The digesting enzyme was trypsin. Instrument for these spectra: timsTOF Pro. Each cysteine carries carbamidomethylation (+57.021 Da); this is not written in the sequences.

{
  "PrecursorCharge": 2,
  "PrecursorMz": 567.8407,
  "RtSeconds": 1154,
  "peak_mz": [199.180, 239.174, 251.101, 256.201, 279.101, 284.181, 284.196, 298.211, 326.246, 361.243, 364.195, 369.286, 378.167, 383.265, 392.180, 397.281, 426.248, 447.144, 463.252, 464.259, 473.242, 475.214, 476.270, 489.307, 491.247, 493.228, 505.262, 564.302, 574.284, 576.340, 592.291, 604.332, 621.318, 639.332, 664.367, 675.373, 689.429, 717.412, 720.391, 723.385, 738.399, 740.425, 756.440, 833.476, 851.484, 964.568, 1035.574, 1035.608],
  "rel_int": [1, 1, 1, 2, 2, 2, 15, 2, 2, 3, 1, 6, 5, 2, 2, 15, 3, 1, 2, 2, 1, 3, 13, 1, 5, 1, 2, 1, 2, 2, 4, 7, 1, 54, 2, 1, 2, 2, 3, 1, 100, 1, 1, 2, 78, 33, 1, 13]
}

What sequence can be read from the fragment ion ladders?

Charge 2+ and m/z 567.8407 put the neutral mass of the precursor at 1133.667 Da.

y series, reading in from the C-terminus, initial value water plus a proton (19.018):
y(n) 361.243: +342.225 = a gap (residues unknown)
y(n) 476.270: +115.027 = D
y(n) 639.332: +163.062 = Y
y(n) 738.399: +99.067 = V
y(n) 851.484: +113.085 = L/I
y(n) 964.568: +113.084 = L/I
y(n) 1035.608: +71.040 = A
From the end of the y ladder to the whole peptide (MH+): 99.07 = V

b-ion ladder, read starting at the N-terminus, from a single proton (1.007):
b(n) 284.196: +283.189 = a gap (residues unknown)
b(n) 397.281: +113.085 = L/I

That gives VALLVYD<gap 342.225>; these steps do not settle the rest. Read L as L or I.

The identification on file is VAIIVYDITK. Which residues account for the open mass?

- ITK: calculated 342.227, observed 342.225
Whole peptide: calculated 1133.670 Da, measured 1133.667.

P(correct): 0.99
Assigned peaks: 361.243 y3 +ITK, 476.270 y4 +D, 639.332 y5 +Y, 738.399 y6 +V, 851.484 y7 +I, 426.248 y7 2+, 964.568 y8 +I, 1035.608 y9 +A, 284.196 b3 +VAI, 397.281 b4 +I, 621.318 y5-H2O, 720.391 y6-H2O, 833.476 y7-H2O, 256.201 a3, 369.286 a4, 298.211 int(AII), 378.167 int(VYD), 392.180 int(YDI), 489.307 int(IIVY), 491.247 int(IVYD), 493.228 int(YDIT)